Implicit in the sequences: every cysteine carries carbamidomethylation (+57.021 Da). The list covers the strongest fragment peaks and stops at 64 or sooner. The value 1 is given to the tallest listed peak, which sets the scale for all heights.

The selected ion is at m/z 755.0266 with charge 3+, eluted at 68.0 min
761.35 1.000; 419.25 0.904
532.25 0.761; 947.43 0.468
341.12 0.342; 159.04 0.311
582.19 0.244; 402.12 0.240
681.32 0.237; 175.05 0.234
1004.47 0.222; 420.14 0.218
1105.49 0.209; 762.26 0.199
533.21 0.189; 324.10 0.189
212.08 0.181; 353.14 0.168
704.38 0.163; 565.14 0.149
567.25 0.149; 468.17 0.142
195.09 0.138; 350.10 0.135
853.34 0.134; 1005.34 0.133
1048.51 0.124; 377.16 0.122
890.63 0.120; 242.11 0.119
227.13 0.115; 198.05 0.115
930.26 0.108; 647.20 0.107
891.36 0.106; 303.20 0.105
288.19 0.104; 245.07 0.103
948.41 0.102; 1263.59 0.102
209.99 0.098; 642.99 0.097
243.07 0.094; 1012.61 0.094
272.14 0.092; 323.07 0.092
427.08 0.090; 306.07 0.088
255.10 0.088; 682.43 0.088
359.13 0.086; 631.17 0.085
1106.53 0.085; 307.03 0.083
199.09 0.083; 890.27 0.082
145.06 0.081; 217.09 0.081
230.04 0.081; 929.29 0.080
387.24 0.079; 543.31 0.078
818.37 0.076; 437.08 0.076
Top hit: unassigned
Observed mass: 2262.058 Da

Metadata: The enzyme used for digestion was trypsin. The method of fragmentation was HCD. MS2 resolution: low (0.5 m/z tolerance).